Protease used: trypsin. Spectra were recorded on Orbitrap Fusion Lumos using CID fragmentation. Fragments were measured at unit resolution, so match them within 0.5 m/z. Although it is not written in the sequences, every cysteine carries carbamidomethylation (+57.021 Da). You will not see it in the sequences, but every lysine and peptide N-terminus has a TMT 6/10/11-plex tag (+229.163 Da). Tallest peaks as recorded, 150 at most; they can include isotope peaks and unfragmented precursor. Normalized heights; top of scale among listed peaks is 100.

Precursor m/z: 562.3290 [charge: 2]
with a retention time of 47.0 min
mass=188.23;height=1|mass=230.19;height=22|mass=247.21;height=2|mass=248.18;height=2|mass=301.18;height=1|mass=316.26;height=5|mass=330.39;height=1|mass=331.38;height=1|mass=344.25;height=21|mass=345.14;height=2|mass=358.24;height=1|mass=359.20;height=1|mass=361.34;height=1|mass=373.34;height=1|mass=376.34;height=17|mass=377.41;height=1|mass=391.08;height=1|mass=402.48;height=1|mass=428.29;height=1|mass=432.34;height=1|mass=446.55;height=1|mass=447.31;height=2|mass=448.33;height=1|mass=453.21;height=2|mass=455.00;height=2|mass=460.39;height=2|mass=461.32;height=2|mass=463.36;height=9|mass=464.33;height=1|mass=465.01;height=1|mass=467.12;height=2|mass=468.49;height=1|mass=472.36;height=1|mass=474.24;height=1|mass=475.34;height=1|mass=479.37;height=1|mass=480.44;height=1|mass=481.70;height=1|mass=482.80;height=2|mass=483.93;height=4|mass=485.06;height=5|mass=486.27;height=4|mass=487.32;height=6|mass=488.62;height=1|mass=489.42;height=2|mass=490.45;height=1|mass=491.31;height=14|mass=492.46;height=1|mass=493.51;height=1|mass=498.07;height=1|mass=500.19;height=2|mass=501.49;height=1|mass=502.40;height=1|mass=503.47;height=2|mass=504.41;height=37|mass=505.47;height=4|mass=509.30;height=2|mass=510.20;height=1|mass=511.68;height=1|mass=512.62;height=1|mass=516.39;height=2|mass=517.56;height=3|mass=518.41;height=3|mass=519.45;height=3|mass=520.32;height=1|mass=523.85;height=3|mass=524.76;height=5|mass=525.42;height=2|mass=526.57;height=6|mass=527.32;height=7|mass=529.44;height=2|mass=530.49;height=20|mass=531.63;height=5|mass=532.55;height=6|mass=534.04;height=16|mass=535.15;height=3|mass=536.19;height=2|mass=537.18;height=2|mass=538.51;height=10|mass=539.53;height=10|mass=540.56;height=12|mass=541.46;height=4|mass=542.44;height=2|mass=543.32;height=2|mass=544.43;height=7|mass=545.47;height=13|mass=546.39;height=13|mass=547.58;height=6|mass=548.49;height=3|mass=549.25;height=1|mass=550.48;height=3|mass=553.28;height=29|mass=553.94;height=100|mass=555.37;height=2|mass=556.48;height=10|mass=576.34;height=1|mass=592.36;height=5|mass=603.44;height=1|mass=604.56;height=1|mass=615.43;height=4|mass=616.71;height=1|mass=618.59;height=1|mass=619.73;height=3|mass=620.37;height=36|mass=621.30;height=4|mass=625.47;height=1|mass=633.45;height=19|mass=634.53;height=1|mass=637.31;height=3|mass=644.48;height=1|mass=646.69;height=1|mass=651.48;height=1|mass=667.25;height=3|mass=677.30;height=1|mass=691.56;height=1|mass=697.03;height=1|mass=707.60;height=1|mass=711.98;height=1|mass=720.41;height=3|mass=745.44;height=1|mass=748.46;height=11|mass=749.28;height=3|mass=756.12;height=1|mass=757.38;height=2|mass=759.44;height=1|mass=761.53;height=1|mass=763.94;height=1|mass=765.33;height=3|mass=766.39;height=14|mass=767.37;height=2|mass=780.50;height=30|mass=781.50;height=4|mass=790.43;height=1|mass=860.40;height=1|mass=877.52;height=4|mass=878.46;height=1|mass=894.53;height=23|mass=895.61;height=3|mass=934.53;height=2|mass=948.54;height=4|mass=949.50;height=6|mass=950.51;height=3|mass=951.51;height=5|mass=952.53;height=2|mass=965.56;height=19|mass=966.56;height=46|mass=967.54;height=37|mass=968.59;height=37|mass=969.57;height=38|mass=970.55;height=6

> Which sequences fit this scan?
NIHGNALR
Assignment confidence: strong

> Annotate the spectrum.
- 530.49: y5
- 780.50: y7
- 344.25: b1
- 765.33: b5
- 949.50: b7
- 633.45: b4-H2O
- 748.46: b5-NH3
- 316.26: a1
- 553.28: precursor-H2O(2+)
- 531.63: y5 13C
- 634.53: b4-H2O 13C
- 749.28: b5-NH3 13C
- 781.50: y7 13C
- 950.51: b7 13C

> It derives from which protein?
Cytospin-B (SPECC1, Q5M775), residues 303 to 310.